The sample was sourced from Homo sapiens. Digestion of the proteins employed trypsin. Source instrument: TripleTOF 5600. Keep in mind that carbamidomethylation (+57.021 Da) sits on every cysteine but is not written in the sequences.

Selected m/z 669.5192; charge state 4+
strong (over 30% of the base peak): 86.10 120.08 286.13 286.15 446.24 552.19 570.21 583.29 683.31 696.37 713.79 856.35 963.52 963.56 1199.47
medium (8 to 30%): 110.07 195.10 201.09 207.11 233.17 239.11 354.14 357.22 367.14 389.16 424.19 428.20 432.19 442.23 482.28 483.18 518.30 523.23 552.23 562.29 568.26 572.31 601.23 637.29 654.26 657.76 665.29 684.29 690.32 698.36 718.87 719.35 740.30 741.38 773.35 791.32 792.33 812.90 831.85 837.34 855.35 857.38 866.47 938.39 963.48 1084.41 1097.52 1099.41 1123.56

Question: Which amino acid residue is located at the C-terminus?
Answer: Lysine [K].

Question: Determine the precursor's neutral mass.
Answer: 2674.048 Da, i.e. (m/z − 1.00728) × 4.

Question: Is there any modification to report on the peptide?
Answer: No, none to report.

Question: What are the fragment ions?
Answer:
* 86.10 = imm(L/I)
* 110.07 = imm(H)
* 120.08 = imm(F)
* 239.11 = b(2)
* 354.14 = b(3)
* 483.18 = b(4)
* 523.23 = y(4)
* 570.21 = b(5)
* 654.26 = y(5)
* 665.29 = b(6)-H2O
* 683.31 = b(6)
* 713.79 = y(11) 2+
* 791.32 = y(6)
* 837.34 = b(8)-H2O
* 855.35 = b(8)
* 938.39 = y(7)
* 1084.41 = b(10)-H2O
* 1199.47 = y(9)

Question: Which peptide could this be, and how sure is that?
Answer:
1) HTDESLGDCSFLNTCFHMDTCK | almost certain

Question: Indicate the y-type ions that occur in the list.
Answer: y4, y5, y6, y7, y9 and y11.

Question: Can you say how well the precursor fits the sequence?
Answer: We calculate m/z 669.5212, so the error is -3.0 ppm.

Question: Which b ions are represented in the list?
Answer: b2, b3, b4, b5, b6 and b8.